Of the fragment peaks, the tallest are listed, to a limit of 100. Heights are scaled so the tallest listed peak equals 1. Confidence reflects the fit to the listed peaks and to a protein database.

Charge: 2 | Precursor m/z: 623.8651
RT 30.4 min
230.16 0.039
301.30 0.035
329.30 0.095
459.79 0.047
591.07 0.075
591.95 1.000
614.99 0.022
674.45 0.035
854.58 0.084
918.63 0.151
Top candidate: (+229.16)-VPM(+15.99)PSNK(+229.16)
P(correct): 90%
Modified residues: a TMT 6/10/11-plex tag on the N-terminus, oxidation on M3 and a TMT 6/10/11-plex tag on K7
Calculated mass: 1245.7157 Da
Error: -0.0 ppm
Source protein: Protein IWS1 homolog (IWS1, Q96ST2)
Protein positions: 754-760
Species: Homo sapiens
Measured neutral mass: 1245.716 Da
Residues whose order the peaks leave open: P2-M3, P4-K7
Peak identities: y6 918.63, b1 329.30, b6-17 854.58, y6^2+ 459.79, y4 674.45, a1 301.30, p-18^2+ 614.99

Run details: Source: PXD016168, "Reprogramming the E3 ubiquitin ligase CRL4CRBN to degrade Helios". The biological material was derived from Homo sapiens. Recorded for this sample: run type: fraction series; strain: Jurkat; material: cells; health: T-cell acute lymphoblastic leukemia cell line; time: 4 hours; tmt channels: vehicle (DMSO) x3, ALV1 1 µM, ALV2 1 µM; fraction: 12. The proteins had been digested by trypsin. Fragment spectra were generated by CID and measured on Orbitrap Fusion Lumos. Fragment masses are of low resolution, good to about 0.5 m/z.